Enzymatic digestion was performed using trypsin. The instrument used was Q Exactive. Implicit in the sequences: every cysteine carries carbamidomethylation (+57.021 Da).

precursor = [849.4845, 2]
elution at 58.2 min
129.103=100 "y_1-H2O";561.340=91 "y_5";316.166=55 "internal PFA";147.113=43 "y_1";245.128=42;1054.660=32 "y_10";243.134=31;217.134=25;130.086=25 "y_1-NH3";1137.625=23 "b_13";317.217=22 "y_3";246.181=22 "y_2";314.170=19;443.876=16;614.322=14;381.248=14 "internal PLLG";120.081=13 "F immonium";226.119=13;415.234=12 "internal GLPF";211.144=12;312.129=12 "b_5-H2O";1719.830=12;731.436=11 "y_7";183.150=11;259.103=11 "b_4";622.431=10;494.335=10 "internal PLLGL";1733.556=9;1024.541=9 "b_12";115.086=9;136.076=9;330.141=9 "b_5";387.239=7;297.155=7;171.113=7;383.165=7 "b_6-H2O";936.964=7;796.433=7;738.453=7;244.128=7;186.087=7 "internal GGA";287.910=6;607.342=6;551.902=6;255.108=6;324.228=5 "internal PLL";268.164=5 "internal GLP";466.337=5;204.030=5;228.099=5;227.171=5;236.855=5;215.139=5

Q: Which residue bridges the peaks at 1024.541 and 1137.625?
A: A residue mass of 113.084, that of leucine or isoleucine (L/I), matches the observed gap of 113.084.

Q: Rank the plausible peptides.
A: GSGGAADKPLLGLPFAVK - 0.99